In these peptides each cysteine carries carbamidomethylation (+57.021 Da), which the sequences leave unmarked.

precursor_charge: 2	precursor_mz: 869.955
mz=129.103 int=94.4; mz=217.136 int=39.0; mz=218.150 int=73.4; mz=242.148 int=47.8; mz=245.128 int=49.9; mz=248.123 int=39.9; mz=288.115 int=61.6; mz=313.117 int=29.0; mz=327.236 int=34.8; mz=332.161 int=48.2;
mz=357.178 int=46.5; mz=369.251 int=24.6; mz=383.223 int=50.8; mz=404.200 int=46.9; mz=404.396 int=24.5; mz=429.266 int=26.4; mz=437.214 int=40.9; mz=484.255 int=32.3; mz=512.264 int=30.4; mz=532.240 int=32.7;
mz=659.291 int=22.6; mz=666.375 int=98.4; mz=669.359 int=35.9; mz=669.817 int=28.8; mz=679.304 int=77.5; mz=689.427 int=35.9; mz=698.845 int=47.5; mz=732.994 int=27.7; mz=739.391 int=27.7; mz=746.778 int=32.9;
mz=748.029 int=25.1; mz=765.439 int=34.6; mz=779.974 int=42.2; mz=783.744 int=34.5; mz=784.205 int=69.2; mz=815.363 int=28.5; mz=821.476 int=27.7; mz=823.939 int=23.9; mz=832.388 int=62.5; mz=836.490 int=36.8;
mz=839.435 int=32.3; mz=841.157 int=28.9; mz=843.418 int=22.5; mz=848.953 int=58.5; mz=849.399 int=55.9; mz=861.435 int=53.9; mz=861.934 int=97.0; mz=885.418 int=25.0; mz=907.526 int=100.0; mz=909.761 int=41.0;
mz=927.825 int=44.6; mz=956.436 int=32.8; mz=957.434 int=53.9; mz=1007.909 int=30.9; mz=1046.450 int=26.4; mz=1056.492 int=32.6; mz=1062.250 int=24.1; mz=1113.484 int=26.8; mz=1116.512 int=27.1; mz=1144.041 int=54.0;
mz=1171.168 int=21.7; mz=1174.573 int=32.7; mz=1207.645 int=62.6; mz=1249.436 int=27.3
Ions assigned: 218.150 (y2 +AK), 666.375 (y6), 765.439 (y7 +V), 836.490 (y8 +A), 907.526 (y9 +A), 1207.645 (y11 +EK[+43.0058]), 245.128 (b2 +ML), 332.161 (b3 +S), 532.240 (b5 +AE), 832.388 (b7 +EK[+43.0058]), 1174.573 (b11), 129.103 (y1-18), 739.391 (y14-17^2+), 815.363 (b7-17), 885.418 (b8-18), 956.436 (b9-18), 957.434 (b9-17), 1056.492 (b10-17), 217.136 (a2), 861.435 (precursor-17^2+), 242.148 (int(AAV)), 288.115 (int(SAE)), 861.934 (precursor-17^2+ 13C)
Best hit: MLSAEEK[+43.0058]AAVTSLFAK
Est. probability: 90%
Other possibilities: none
Modified residues: carbamylation on K7
Theoretical neutral mass: 1737.8971 Da
Matched intensity: 45%
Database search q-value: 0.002
From protein: Hemoglobin fetal subunit beta (P02081)
Protein's organism: Bos taurus
Residues the ladder does not order: M1-L2, A4-E5, E6-K7, S12-F14, A15-K16

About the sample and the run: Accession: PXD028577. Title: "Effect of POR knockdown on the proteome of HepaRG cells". The biological material was derived from Homo sapiens. Sample conditions: strain: HepaRG; material: differentiated HepaRG cells. Peptides were generated by digestion with trypsin. Tandem mass spectra were obtained on 6550 iFunnel Q-TOF LC/MS.